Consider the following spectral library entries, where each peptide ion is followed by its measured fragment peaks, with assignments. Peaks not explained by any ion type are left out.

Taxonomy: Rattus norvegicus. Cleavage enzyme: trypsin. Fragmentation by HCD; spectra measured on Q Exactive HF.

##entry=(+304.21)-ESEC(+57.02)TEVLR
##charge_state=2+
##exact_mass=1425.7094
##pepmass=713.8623
mass/charge  Rel. Int.    label
--------------------------------------
158.092      22           y1-NH3
175.119      100          y1
271.176      17           y2-NH3
288.203      39           y2
305.214      22           tag ion
373.117      7            internal-EC(+57.02)T-H2O
377.112      6            internal-SEC(+57.02)
387.271      28           y3
391.128      8            internal-EC(+57.02)T
406.262      7            a1
434.257      25           b1
488.227      7            y8-H2O 2+
516.314      10           y4
521.289      7            b2
599.351      11           y5-H2O
617.362      6            y5
650.331      17           b3
777.393      20           y6
810.359      7            b4
911.409      9            b5
993.467      29           y8
1040.452     19           b6
Chance of being right: 99%